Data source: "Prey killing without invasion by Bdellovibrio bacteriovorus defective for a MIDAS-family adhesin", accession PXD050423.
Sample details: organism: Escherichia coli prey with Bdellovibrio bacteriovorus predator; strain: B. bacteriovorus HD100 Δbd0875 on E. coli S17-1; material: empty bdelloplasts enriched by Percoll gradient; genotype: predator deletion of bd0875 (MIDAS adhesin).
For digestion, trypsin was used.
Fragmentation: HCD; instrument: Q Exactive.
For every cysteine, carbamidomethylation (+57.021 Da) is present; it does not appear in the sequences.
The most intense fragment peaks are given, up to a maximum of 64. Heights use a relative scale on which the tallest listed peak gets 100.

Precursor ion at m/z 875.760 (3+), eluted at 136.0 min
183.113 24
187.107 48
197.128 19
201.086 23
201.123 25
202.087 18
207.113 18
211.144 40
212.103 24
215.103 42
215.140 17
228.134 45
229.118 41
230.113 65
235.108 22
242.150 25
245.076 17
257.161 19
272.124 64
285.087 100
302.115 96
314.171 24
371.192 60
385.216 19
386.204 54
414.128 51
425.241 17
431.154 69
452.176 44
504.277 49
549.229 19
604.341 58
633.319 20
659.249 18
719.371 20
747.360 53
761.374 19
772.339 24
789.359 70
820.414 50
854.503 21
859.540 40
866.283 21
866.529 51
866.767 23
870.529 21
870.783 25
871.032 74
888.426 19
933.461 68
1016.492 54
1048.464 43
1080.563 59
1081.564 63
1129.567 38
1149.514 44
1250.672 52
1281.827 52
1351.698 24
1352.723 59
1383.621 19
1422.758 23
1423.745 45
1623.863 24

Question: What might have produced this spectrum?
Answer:
* MGMELNLVQLIAYTDWNETQQK, 0.99

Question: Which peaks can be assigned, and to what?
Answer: y4 504.28, y5 +E 633.32, y6 +N 747.36, y8 +DW 1048.46, y9 +T 1149.51, y11 +AY 1383.62, b7 789.36, b8 +V 888.43, b9 +Q 1016.49, b10 +L 1129.57, y2-H2O 257.16, y3-H2O 385.22, y3-NH3 386.20, y18-NH3++ 1080.56, b6-NH3 659.25, b7-NH3 772.34
Another precursor seems to contribute: WDEVGVDVVAEATGLFLTDETARK, charge 3, m/z 874.44; its peaks: b2 302.12, b3 431.15, y5 604.34, y6 719.37, y7 820.41, y11 1250.67, y13 1422.76